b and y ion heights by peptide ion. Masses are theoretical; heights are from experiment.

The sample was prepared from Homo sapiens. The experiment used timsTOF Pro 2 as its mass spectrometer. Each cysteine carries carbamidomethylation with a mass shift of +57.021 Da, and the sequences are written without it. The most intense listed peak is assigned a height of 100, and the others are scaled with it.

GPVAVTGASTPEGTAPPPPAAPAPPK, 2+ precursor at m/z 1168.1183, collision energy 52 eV
[341.218,51%] [y3]
[424.255,76%] [b5]
[509.308,13%] [y5]
[525.303,26%] [b6]
[580.345,71%] [y6]
[582.325,38%] [b7]
[653.362,22%] [b8]
[740.394,69%] [b9]
[748.435,52%] [y8]
[841.441,100%] [b10]
[845.488,21%] [y9]
[942.541,65%] [y10]
[1039.594,54%] [y11]
[1067.537,39%] [b12]
[1110.631,31%] [y12]
[1225.606,26%] [b14]
[1296.643,13%] [b15]
[1490.749,6%] [b17]
[1494.795,36%] [y16]

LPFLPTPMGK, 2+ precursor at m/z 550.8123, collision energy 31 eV
[335.175,50%] [y3]
[358.213,53%] [b3]
[432.228,100%] [y4]
[471.297,66%] [b4]
[533.275,47%] [y5]
[630.328,100%] [y6]
[669.397,5%] [b6]
[743.412,29%] [y7]
[890.480,46%] [y8]
[897.490,41%] [b8]
[987.533,31%] [y9]

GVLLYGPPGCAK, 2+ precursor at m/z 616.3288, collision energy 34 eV
[270.181,39%] [b3]
[435.202,21%] [y4]
[532.255,25%] [y5]
[629.308,34%] [y6]
[686.329,35%] [y7]
[849.392,100%] [y8]
[962.476,20%] [y9]
[1014.508,9%] [b10]
[1075.560,15%] [y10]

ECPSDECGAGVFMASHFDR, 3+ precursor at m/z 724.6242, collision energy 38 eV
[287.640,32%] [y4 2+]
[290.081,19%] [b2]
[290.146,31%] [y2]
[432.195,32%] [y7 2+]
[437.214,76%] [y3]
[505.729,13%] [y8 2+]
[574.273,46%] [y4]
[583.774,17%] [y10 2+]
[589.192,24%] [b5]
[619.293,24%] [y11 2+]
[647.803,24%] [y12 2+]
[661.305,70%] [y5]
[718.235,13%] [b6]
[727.819,23%] [y13 2+]
[732.342,71%] [y6]
[792.340,21%] [y14 2+]
[849.854,20%] [y15 2+]
[863.383,100%] [y7]
[878.266,12%] [b7]
[893.370,38%] [y16 2+]
[941.863,21%] [b17 2+]
[941.896,49%] [y17 2+]
[1010.451,81%] [y8]
[1063.346,29%] [b10]
[1109.520,41%] [y9]
[1162.414,10%] [b11]
[1166.541,55%] [y10]
[1237.578,14%] [y11]
[1294.600,27%] [y12]

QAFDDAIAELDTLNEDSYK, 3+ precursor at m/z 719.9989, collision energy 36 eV
[397.208,75%] [y3]
[485.230,100%] [y8 2+]
[599.285,60%] [y10 2+]
[641.278,36%] [y5]
[648.262,51%] [b6]
[755.321,21%] [y6]
[761.346,64%] [b7]
[832.384,50%] [b8]
[868.405,73%] [y7]
[961.426,98%] [b9]
[969.452,52%] [y8]
[1084.479,69%] [y9]
[1197.563,79%] [y10]
[1397.643,53%] [y12]

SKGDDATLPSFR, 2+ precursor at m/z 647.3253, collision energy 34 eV
[273.156,50%] [b3]
[388.183,78%] [b4]
[503.210,45%] [b5]
[506.272,100%] [y4]
[619.356,93%] [y5]
[675.294,99%] [b7]
[720.404,77%] [y6]
[788.378,76%] [b8]
[791.441,67%] [y7]
[885.431,50%] [b9]
[906.468,92%] [y8]
[1078.516,56%] [y10]

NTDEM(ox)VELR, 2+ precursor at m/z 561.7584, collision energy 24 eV
[288.203,78%] [y2]
[417.246,53%] [y3]
[460.167,53%] [b4]
[516.314,39%] [y4]
[607.203,42%] [b5]
[663.349,92%] [y5]
[706.271,69%] [b6]
[792.392,58%] [y6]
[835.314,42%] [b7]
[907.419,100%] [y7]
[1008.467,55%] [y8]

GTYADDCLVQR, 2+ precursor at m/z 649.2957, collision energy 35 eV
[303.178,44%] [y2]
[322.140,45%] [b3]
[393.177,60%] [b4]
[402.246,81%] [y3]
[508.204,32%] [b5]
[515.330,93%] [y4]
[623.231,49%] [b6]
[675.361,98%] [y5]
[790.388,65%] [y6]
[905.415,85%] [y7]
[976.452,100%] [y8]
[1139.515,27%] [y9]

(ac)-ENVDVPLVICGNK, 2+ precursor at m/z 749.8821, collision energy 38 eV
[318.177,64%] [y3]
[478.208,100%] [y4]
[500.199,68%] [b4]
[591.292,30%] [y5]
[599.267,27%] [b5]
[690.360,96%] [y6]
[696.320,48%] [b6]
[803.444,33%] [y7]
[809.404,87%] [b7]
[900.497,82%] [y8]

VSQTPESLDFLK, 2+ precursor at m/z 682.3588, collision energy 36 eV
[260.197,32%] [y2]
[315.166,15%] [b3]
[407.265,2%] [y3]
[416.214,25%] [b4]
[513.267,17%] [b5]
[522.292,36%] [y4]
[635.376,43%] [y5]
[642.309,11%] [b6]
[722.408,25%] [y6]
[729.341,8%] [b7]
[851.451,44%] [y7]
[948.504,100%] [y8]
[957.452,12%] [b9]
[1049.551,24%] [y9]
[1177.610,9%] [y10]
[1264.642,8%] [y11]

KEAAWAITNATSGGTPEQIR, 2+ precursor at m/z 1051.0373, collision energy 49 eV
[416.262,99%] [y3]
[586.298,55%] [b5]
[642.357,56%] [y5]
[657.336,70%] [b6]
[743.405,100%] [y6]
[770.420,62%] [b7]
[800.426,15%] [y7]
[857.448,48%] [y8]
[871.467,50%] [b8]
[985.510,78%] [b9]
[1045.527,35%] [y10]
[1056.547,51%] [b10]
[1230.607,58%] [y12]
[1331.655,44%] [y13]